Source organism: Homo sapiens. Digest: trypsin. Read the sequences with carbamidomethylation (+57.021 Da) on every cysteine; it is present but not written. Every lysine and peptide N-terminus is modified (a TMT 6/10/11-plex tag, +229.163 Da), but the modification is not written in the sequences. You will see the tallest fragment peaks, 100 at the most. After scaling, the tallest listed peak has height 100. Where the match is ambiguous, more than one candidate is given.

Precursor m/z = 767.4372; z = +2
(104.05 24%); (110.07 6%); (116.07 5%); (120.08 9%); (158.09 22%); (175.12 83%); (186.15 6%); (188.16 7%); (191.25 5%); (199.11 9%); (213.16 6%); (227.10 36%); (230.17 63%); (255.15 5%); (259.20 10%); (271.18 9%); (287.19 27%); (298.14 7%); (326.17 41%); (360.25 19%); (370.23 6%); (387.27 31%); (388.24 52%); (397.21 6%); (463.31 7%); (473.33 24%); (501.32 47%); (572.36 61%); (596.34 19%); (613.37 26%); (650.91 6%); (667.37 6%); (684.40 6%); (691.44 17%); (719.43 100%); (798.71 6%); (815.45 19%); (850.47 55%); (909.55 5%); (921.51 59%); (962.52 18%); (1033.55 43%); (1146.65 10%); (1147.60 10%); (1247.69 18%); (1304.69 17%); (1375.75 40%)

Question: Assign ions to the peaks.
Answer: 175.12 (y1) | 387.27 (y3) | 613.37 (y5) | 684.40 (y6) | 815.45 (y7) | 962.52 (y8) | 1033.55 (y9) | 1247.69 (y11) | 287.19 (b1) | 388.24 (b2) | 501.32 (b3) | 572.36 (b4) | 719.43 (b5) | 850.47 (b6) | 921.51 (b7) | 1147.60 (b9) | 158.09 (y1-NH3) | 271.18 (y2-NH3) | 596.34 (y5-NH3) | 370.23 (b2-H2O) | 259.20 (a1) | 360.25 (a2) | 473.33 (a3) | 691.44 (a5) | 199.11 (int(PE-CO)) | 213.16 (int(VL)) | 227.10 (int(PE)) | 298.14 (int(APE)) | 326.17 (int(PEV)) | 397.21 (int(APEV)) | 104.05 (M immonium) | 120.08 (F immonium) | 230.17 (tag ion)

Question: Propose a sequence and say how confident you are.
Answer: GTIAFMAPEVLR
Chance of being right: 0.99
Not ruled out: none found

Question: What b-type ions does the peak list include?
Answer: b1, b2, b3, b4, b5, b6, b7 and b9.

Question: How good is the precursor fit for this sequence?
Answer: The error is +0.7 ppm, given a calculated m/z of 767.4367.

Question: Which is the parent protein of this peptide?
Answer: Mitogen-activated protein kinase kinase kinase 1 (MAP3K1, Q13233), residues 1411 to 1422.

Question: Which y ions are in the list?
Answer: y1, y3, y5, y6, y7, y8, y9 and y11.